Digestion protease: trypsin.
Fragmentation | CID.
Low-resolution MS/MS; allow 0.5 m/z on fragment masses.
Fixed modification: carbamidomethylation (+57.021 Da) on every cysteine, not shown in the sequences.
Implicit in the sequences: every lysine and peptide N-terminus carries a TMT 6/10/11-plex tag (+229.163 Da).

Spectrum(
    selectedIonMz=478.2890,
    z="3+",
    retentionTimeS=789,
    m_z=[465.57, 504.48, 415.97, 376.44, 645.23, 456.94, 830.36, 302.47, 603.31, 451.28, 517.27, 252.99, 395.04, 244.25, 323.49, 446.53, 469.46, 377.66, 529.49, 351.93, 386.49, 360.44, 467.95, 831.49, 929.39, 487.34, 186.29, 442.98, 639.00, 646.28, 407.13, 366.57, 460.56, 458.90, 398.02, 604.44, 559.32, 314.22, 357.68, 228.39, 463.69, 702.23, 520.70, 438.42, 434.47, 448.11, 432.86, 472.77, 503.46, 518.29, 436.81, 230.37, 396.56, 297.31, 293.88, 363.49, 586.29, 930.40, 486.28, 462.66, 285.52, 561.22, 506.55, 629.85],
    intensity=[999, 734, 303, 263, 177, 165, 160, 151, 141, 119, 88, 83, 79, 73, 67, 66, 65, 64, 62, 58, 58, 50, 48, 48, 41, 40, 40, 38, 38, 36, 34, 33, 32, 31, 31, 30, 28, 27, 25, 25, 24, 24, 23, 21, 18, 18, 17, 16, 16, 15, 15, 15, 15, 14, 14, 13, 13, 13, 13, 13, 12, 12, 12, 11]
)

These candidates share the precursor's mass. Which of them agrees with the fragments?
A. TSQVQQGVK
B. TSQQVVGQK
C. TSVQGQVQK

Pick C, TSVQGQVQK. The matched b and y ions number 3 for A, 5 for B and 13 for C.

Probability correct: 0.99
Peak identities:
252.99 → y2++
302.47 → y3++
415.97 → b6++
458.90 → y6++
465.57 → b7++
504.48 → y2
517.27 → b3
518.29 → b3 13C
603.31 → y3
604.44 → y3 13C
645.23 → b4
646.28 → b4 13C
702.23 → b5
830.36 → b6
831.49 → b6 13C
929.39 → b7
930.40 → b7 13C